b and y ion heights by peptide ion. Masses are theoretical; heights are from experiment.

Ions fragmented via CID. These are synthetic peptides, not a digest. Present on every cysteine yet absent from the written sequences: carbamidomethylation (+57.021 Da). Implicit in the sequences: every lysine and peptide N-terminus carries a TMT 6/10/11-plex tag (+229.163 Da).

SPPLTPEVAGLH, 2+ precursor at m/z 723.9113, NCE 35
269.161 <33> = y2
317.202 <83> = b1
326.182 <75> = y3
397.219 <83> = y4
496.288 <12> = y5
511.308 <9> = b3
565.814 <12> = y11^2
624.392 <93> = b4
625.330 <36> = y6
822.492 <70> = b6
823.431 <59> = y8
951.535 <78> = b7
1050.603 <91> = b8
1121.640 <48> = b9
1130.620 <100> = y11
1178.662 <42> = b10
1291.746 <100> = b11

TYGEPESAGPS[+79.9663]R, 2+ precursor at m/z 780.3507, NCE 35
327.634 <2> = y6^2
331.218 <10> = b1
342.117 <3> = y2
392.155 <2> = y7^2
439.170 <3> = y3
440.682 <2> = y8^2
494.281 <15> = b2
496.192 <10> = y4
505.203 <5> = y9^2
533.714 <3> = y10^2
551.303 <11> = b3
567.229 <9> = y5
615.245 <9> = y11^2
654.261 <33> = y6
680.345 <100> = b4
783.303 <9> = y7
880.356 <39> = y8
906.441 <48> = b6
993.473 <9> = b7
1009.399 <2> = y9
1064.510 <34> = b8
1066.420 <8> = y10
1121.531 <19> = b9
1218.584 <1> = b10
1229.483 <6> = y11
1385.582 <8> = b11

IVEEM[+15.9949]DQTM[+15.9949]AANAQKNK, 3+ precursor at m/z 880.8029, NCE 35
839.969 <100> = y11^2
847.443 <33> = b5
962.470 <33> = b6
1035.522 <33> = y14^2
1149.577 <33> = y16^2

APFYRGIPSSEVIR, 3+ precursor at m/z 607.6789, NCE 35
175.119 <4> = y1
288.203 <1> = y2
301.207 <11> = b1
302.177 <2> = y5^2
387.271 <15> = y3
394.219 <7> = y7^2
432.750 <14> = b5^2
461.261 <7> = b6^2
516.314 <1> = y4
517.803 <7> = b7^2
545.328 <11> = b3
557.322 <6> = y10^2
566.329 <1> = b8^2
638.854 <2> = y11^2
653.361 <6> = b10^2
690.378 <6> = y6
708.392 <9> = b4
712.388 <2> = y12^2
717.883 <100> = b11^2
760.915 <51> = y13^2
767.417 <65> = b12^2
787.431 <45> = y7
823.959 <19> = b13^2
900.515 <3> = y8
957.536 <14> = y9
1034.599 <1> = b7

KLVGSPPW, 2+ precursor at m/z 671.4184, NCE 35
205.097 <2> = y1
302.150 <43> = y2
399.203 <100> = y3
428.805 <14> = b4^2
472.321 <28> = b5^2
486.235 <3> = y4
520.847 <8> = b6^2
569.373 <4> = b7^2
587.428 <14> = b1
642.325 <2> = y6
700.512 <11> = b2
755.409 <1> = y7
799.581 <21> = b3
856.602 <17> = b4
943.634 <99> = b5

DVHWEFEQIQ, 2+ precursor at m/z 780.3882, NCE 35
345.197 <2> = b1
444.266 <1> = b2
448.727 <2> = b5^2
522.261 <5> = b6^2
581.324 <7> = b3
586.782 <9> = b7^2
650.812 <79> = b8^2
707.354 <100> = b9^2
767.404 <5> = b4
896.446 <11> = b5
979.452 <1> = y7
1043.515 <6> = b6
1172.557 <9> = b7
1300.616 <2> = b8